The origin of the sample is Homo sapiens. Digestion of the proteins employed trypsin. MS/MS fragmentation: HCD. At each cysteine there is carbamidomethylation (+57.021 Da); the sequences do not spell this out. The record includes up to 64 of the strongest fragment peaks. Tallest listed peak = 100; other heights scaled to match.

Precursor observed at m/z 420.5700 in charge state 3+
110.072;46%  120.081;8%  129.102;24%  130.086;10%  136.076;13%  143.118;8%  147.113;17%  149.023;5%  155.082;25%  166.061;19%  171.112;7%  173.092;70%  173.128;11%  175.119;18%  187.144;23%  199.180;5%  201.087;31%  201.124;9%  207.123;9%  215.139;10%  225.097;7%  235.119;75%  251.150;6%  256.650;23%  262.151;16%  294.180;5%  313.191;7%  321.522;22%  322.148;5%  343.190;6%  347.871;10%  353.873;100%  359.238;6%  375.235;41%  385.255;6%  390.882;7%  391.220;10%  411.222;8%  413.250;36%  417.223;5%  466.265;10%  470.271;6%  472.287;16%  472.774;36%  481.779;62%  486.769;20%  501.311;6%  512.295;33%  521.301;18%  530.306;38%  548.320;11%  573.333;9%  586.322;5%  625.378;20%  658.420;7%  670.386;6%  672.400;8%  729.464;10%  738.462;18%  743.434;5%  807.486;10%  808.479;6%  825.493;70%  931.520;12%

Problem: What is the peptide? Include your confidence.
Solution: {"AEPHSLLHLSR": 0.90}

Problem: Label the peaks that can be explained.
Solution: immonium H 110.072, a2 173.092, internal-SL-28 173.128, y1 175.119, b2 201.087, internal-SL 201.124, internal-PH-28 207.123, internal-HS 225.097, internal-PH 235.119, internal-LH 251.150, y4^2+ 256.650, y2 262.151, y5^2+ 313.191, y8^3+ 321.522, internal-PHS 322.148, y9^3+ 353.873, y3 375.235, y7^2+ 413.250, y8-18^2+ 472.774, y8^2+ 481.779, y4 512.295, y9-18^2+ 521.301, y9^2+ 530.306, internal-PHSLL 548.320, y5 625.378, y6 738.462, y7-18 807.486, y7 825.493